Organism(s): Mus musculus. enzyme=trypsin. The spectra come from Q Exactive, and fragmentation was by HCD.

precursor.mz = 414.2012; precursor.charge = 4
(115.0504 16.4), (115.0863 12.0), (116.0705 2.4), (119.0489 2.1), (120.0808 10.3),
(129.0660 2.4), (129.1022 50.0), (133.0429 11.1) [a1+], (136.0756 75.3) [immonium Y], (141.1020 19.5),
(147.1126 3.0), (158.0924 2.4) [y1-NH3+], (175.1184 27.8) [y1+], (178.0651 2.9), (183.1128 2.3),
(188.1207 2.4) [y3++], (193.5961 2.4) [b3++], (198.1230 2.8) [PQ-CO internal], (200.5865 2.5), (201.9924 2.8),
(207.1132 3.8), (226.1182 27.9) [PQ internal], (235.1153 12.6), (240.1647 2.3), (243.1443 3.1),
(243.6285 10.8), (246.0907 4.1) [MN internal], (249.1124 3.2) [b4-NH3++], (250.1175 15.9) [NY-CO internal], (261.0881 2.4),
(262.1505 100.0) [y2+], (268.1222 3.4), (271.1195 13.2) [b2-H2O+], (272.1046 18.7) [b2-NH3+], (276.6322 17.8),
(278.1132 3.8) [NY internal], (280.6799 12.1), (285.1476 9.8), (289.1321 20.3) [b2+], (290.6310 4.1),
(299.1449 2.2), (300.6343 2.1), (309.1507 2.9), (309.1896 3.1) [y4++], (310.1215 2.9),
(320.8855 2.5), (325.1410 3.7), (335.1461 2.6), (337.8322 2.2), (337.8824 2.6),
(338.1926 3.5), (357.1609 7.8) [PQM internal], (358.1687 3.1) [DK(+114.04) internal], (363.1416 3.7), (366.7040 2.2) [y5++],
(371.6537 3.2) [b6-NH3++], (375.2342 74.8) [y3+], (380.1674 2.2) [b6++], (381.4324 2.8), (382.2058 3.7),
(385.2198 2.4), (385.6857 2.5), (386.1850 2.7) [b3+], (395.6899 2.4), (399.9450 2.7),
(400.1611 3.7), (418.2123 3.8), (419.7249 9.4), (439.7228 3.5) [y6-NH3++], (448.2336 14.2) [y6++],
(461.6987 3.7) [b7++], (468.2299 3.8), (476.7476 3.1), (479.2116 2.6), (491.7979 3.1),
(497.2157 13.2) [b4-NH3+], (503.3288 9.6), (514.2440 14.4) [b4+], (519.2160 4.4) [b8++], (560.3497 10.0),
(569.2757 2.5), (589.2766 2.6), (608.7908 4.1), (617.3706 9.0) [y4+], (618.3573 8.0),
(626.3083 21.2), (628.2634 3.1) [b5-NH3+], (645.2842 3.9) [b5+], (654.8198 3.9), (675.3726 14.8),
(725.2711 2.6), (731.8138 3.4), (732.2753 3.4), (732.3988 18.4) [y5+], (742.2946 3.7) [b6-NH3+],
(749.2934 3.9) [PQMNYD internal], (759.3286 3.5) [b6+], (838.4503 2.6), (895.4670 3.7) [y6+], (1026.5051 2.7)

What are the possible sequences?
C(+57.02)KPQMNYDK(+114.04)LSR - 99%